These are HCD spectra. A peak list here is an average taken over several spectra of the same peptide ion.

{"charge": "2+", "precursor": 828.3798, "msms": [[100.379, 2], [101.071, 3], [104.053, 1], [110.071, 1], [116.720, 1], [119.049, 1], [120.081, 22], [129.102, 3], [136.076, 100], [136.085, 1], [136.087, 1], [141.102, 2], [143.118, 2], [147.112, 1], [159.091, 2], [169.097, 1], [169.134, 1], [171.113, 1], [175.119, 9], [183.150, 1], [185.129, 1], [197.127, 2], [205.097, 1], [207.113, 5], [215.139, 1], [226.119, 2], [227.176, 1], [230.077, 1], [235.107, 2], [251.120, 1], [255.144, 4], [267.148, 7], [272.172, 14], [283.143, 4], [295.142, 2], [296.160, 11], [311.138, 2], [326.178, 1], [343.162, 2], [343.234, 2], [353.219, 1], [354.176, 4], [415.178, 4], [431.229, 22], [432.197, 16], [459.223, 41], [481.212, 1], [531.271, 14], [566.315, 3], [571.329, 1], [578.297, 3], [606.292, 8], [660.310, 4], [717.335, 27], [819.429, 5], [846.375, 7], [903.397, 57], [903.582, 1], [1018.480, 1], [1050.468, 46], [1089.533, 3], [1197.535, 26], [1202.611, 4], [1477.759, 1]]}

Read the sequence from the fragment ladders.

With m/z 828.3798 and charge 2+, the precursor has a neutral mass of 1654.745 Da.

y ions, from the C-terminus, starting at water plus a proton (19.018):
y1 175.119: +156.101 = R
y2 272.172: +97.053 = P
y 432.197: +160.025 = a gap that could be C + G
y 531.271: +99.074 = V
y 660.310: +129.039 = E
y 717.335: +57.025 = G
y 846.375: +129.040 = E
y 903.397: +57.022 = G
y 1050.468: +147.071 = F
y 1197.535: +147.067 = F
Remaining mass between the last y ion and MH+: 458.22 = a gap that this step does not resolve

Reading the b ions from the N-terminus, with a proton (1.007) as the start:
b 296.160: +295.153 = a gap that this step does not resolve
b 459.223: +163.063 = Y
b 606.292: +147.069 = F

The steps fix <295.153>YFFGEGEV<160.025>PR, where a mass stands for residues that they leave open.

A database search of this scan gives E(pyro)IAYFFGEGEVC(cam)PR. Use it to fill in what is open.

E(pyro)IA weighs 295.153, for the gap of 295.153.
C(cam) weighs 160.031, for the gap of 160.025.
Whole peptide: calculated 1654.745 Da, measured 1654.745.

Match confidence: 0.99
Ions assigned: imm. Y at 136.076; y8 at 903.397; y9 at 1050.468; b4 at 459.223; y6 at 717.335; y10 at 1197.535; imm. F at 120.081; a4 at 431.229; y3 at 432.197; y2 at 272.172; y4 at 531.271; b3 at 296.160; y1 at 175.119; b5 at 606.292; y7 at 846.375; FF-28 internal at 267.148; b2-18 at 207.113; YF-28 internal at 283.143; y5 at 660.310; y2-17 at 255.144; y3-17 at 415.178; a5 at 578.297; FF internal at 295.142; AY internal at 235.107; a2 at 197.127; YF internal at 311.138; IA internal at 185.129; FG internal at 205.097; FFGE internal at 481.212